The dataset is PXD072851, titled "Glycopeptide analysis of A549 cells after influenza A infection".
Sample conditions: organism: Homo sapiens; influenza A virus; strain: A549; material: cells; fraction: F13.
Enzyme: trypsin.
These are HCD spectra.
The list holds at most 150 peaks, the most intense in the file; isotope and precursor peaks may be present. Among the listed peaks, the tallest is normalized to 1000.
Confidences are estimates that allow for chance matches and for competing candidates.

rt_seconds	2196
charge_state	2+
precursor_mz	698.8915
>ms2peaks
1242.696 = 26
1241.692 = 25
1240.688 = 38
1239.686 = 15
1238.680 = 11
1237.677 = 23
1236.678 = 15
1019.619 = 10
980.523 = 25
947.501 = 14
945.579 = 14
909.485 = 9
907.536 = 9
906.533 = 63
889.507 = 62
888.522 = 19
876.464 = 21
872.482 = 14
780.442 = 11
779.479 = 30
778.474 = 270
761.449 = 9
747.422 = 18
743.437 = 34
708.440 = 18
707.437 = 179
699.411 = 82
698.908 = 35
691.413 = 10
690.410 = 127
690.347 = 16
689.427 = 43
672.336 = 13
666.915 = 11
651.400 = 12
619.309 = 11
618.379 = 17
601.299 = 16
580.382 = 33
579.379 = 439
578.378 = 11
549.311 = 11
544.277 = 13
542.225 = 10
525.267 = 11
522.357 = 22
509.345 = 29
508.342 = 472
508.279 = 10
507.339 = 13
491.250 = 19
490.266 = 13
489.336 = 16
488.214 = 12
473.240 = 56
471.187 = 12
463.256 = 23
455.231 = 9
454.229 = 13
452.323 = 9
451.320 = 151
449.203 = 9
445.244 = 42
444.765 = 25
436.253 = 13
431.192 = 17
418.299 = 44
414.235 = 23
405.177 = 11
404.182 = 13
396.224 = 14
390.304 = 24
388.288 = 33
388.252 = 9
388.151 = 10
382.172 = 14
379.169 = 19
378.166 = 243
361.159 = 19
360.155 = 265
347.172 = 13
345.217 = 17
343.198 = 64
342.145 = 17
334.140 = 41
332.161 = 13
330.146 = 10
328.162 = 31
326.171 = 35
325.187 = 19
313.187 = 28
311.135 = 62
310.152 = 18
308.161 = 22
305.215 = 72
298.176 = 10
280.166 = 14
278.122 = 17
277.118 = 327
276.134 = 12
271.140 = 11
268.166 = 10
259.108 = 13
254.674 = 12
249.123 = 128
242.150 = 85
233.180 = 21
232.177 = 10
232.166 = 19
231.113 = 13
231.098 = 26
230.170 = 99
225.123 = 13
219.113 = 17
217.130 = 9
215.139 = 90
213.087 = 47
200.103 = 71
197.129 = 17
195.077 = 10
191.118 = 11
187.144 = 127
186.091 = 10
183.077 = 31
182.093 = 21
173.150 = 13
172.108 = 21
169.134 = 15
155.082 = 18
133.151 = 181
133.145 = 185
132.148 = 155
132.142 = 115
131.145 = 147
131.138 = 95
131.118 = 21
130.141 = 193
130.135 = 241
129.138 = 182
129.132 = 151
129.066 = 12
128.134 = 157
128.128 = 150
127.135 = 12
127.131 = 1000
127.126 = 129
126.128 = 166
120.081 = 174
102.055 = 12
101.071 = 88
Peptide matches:
1. FETLQAQAGK[TMTpro] (99%)
Theoretical neutral mass: 1395.7683 Da | Precursor mass error: +0.1 ppm | Matched intensity: 82% | Cleavages seen: 8 of 9 | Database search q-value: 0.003 | Protein match: Keratin, type II cytoskeletal 7 (KRT7, P08729) | Position in protein: 287-296 | Protein's organism: Homo sapiens | Neutral mass: 1395.768 Da | Order taken from the database: F1-E2
Identified fragments:
101.071 → imm Q
102.055 → imm E
120.081 → imm F
126.128 → tag reporter
127.126 → tag reporter
127.131 → tag reporter
127.135 → tag reporter
128.128 → tag reporter
128.134 → tag reporter
129.066 → int AG
129.132 → tag reporter
129.138 → tag reporter
130.135 → tag reporter
130.141 → tag reporter
131.138 → tag reporter
131.145 → tag reporter
132.142 → tag reporter
132.148 → tag reporter
133.145 → tag reporter
133.151 → tag reporter
172.108 → int QA-CO
187.144 → int TL-CO
197.129 → int TL-H2O
200.103 → int QA
213.087 → int ET-H2O
215.139 → int TL
231.098 → int ET
242.150 → int LQ
249.123 → a_2
259.108 → b_2-H2O
271.140 → int AQA
277.118 → b_2
278.122 → b_2+i
305.215 → cleaved tag
313.187 → int LQA
325.187 → int TLQ-H2O
328.162 → int QAQ
343.198 → int TLQ
360.155 → b_3-H2O
361.159 → b_3-H2O+i
378.166 → b_3
379.169 → b_3+i
414.235 → int TLQA
451.320 → y_1
452.323 → y_1+i
463.256 → a_4
473.240 → b_4-H2O
491.250 → b_4
508.342 → y_2
509.345 → y_2+i
579.379 → y_3
580.382 → y_3+i
601.299 → b_5-H2O
619.309 → b_5
672.336 → b_6-H2O
689.427 → y_4-H2O
690.347 → b_6
690.410 → y_4-NH3
691.413 → y_4-NH3+i
707.437 → y_4
708.440 → y_4+i
761.449 → y_5-NH3
778.474 → y_5
779.479 → y_5+i
889.507 → y_6-NH3
906.533 → y_6
907.536 → y_6+i
1019.619 → y_7